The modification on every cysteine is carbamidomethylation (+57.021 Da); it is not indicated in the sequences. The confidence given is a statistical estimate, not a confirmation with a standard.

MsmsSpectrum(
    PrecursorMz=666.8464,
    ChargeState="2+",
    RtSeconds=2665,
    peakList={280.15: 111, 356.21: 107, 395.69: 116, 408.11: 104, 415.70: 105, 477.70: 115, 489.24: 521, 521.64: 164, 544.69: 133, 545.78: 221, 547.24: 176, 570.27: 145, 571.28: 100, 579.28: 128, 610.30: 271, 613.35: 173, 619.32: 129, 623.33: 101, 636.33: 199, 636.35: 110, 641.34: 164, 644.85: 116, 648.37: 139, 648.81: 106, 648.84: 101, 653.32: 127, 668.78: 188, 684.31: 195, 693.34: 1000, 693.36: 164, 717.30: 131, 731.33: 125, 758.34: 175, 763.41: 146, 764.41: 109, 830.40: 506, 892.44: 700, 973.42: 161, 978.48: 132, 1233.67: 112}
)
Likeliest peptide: LELFHGPTGSFK - 85%
Modified residues: none
Chemical formula: C63H93N15O17
Mass error: -6.9 ppm
Intensity explained: 28%
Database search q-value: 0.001
Order taken from the database: P7-K12
Peak identities:
ion	m/z
b3	356.21
y8 2+	415.70
y9 2+	489.24
y10 2+	545.78
y11 2+	610.30
y6-NH3	619.32
y6	636.33
y7	693.36
y8	830.40

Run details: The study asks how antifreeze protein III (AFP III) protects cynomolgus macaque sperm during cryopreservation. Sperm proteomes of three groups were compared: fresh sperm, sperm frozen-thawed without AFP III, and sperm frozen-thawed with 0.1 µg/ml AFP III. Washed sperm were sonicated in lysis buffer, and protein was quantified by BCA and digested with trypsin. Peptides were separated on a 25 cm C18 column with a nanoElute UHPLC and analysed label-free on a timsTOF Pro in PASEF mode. Sample details: organism: Macaca fascicularis; material: sperm. The peptides result from digestion with trypsin. Source instrument: timsTOF Pro.